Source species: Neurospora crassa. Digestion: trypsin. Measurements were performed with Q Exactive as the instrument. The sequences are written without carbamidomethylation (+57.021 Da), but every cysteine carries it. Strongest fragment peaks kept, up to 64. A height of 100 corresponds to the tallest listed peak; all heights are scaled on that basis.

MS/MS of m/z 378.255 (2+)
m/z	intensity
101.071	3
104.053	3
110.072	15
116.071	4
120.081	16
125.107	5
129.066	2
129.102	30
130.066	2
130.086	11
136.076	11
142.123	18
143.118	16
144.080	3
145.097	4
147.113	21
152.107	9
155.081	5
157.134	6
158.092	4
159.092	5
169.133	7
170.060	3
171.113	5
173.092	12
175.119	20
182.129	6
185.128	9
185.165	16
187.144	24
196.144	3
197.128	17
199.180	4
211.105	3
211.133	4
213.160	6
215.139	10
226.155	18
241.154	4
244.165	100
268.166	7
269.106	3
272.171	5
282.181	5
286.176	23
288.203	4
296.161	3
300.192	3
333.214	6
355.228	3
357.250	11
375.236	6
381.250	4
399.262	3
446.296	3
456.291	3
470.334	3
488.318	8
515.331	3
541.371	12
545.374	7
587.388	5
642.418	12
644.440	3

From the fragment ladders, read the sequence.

For the precursor at m/z 378.255 in charge state 2+, the neutral mass is 754.495 Da.

y series | from C-terminus | start H2O + H+ (19.018):
y1 147.113: +128.095 = K
y2 244.165: +97.052 = P
y3 357.250: +113.085 = L/I
y4 470.334: +113.084 = L/I
y5 541.371: +71.037 = A
y6 642.418: +101.047 = T
From the last y ion to the intact peptide (MH+): 113.08 = L/I

b series, reading in from the N-terminus, initial value a proton (1.007):
b2 215.139: +214.132 = a gap consistent with L/I + T
b3 286.176: +71.037 = A
b4 399.262: +113.086 = L/I
How far from the last b ion to MH+ minus water? 338.23 = a stretch of undetermined residues

LTALLPK is the matched peptide, and its calculated mass is 754.495 Da. Telling L from I takes more than these masses.

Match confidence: secure, 99%
Fragment assignments: 147.113 is y1; 244.165 is y2; 357.250 is y3; 470.334 is y4; 541.371 is y5; 642.418 is y6; 215.139 is b2; 286.176 is b3; 399.262 is b4; 129.102 is y1-H2O; 130.086 is y1-NH3; 226.155 is y2-H2O; 197.128 is b2-H2O; 268.166 is b3-H2O; 381.250 is b4-H2O; 187.144 is a2; 145.097 is internal TA-CO; 155.081 is internal TA-H2O; 157.134 is internal AL-CO; 173.092 is internal TA; 185.128 is internal AL